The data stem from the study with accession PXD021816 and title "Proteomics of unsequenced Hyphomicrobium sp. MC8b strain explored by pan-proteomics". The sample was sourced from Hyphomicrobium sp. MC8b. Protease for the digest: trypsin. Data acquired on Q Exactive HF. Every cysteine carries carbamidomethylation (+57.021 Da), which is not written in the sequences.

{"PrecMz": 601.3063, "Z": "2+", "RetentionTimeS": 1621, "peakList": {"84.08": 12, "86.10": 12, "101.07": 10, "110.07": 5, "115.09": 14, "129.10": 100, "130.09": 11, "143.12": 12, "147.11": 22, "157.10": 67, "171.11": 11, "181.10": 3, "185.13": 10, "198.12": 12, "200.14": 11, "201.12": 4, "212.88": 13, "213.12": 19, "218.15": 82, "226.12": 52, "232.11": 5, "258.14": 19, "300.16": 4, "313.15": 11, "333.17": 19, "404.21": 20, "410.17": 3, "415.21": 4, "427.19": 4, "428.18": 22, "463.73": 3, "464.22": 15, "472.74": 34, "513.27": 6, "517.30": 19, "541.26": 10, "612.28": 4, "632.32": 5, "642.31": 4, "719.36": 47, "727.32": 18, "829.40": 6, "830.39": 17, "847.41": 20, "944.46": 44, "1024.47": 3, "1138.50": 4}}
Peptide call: GVTPQSDIADAK
Certainty: 99%
Other contenders: n/a
Modified residues: none
Chemical formula: C50H84N14O20
Share of listed intensity explained: 85%
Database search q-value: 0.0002
Precursor neutral mass: 1200.598 Da
Peak labels: 129.10 [a2] | 218.15 [y2] | 157.10 [b2] | 226.12 [int(PQ)] | 719.36 [y7] | 944.46 [y9] | 472.74 [y9++] | 428.18 [int(PQSD)] | 147.11 [y1] | 847.41 [y8] | 404.21 [y4] | 517.30 [y5] | 258.14 [b3] | 333.17 [y3] | 830.39 [y8-NH3] | 464.22 [y9-NH3++] | 84.08 [Imm-K-NH3] | 86.10 [Imm-L/I] | 198.12 [int(PQ-CO)] | 313.15 [int(PQS)] | 200.14 [y2-H2O] | 130.09 [y1-NH3] | 101.07 [Imm-Q] | 541.26 [int(PQSDI)] | 185.13 [int(IA)] | 829.40 [y8-H2O] | 632.32 [y6] | 201.12 [y2-NH3] | 300.16 [int(DIA)] | 415.21 [y8-H2O++] | 463.73 [y9-H2O++]